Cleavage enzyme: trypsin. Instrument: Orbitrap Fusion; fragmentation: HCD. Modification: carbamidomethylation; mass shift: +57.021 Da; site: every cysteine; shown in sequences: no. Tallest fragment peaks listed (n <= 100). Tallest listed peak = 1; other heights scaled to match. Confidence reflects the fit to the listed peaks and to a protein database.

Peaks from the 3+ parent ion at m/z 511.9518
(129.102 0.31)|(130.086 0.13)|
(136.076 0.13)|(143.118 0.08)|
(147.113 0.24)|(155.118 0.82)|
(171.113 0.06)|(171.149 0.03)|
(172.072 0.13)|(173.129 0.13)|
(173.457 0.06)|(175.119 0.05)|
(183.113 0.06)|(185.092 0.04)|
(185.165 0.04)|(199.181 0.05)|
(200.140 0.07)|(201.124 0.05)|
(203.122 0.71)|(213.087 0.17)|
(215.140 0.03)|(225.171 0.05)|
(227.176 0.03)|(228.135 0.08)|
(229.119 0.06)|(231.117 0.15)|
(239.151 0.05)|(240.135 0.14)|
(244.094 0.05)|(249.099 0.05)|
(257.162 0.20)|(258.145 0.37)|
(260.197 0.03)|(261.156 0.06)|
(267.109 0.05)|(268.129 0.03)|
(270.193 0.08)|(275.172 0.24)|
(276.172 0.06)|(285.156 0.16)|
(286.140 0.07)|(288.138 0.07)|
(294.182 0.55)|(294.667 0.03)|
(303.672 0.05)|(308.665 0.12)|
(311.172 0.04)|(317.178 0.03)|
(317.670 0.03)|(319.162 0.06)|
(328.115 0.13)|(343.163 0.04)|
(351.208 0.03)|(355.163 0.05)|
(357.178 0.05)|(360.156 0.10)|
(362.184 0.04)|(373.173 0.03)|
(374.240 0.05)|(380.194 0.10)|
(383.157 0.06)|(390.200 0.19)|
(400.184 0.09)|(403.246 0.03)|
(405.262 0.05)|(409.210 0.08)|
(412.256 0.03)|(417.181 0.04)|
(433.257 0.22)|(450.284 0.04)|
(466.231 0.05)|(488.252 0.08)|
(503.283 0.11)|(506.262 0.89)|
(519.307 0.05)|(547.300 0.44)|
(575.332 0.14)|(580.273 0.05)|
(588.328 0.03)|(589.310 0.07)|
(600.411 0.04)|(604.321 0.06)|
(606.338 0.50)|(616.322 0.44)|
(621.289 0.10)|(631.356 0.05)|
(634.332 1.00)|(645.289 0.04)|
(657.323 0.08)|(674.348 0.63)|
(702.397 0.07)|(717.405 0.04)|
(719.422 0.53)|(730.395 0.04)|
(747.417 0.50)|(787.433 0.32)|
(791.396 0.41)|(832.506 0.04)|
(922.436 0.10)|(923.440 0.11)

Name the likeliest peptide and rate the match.
RLYNSLIGNLDQK
Conf.: confident, 99%

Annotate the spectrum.
y1-H2O	129.102
y1-NH3	130.086
imm(Y)	136.076
y1	147.113
y2-H2O	257.162
y2-NH3	258.145
b2	270.193
y2	275.172
IGN internal	285.156
b5-H2O^2	308.665
b5^2	317.670
NLD internal	343.163
LDQ internal	357.178
y3-NH3	373.173
y3	390.200
GNLD internal	400.184
a3	405.262
b3	433.257
y4	503.283
a4	519.307
b4	547.300
a5	606.338
b5-H2O	616.322
b5	634.332
y6-NH3	657.323
y6	674.348
a6	719.422
b6-NH3	730.395
b6	747.417
y7	787.433
Apparently also in the isolation window: VMGIDPDFK, charge 2, m/z 511.26; its peaks: b2 231.117, b3 288.138, y2 294.182, y3 409.210, y4 506.262, y5 621.289, y7 791.396, y8 922.436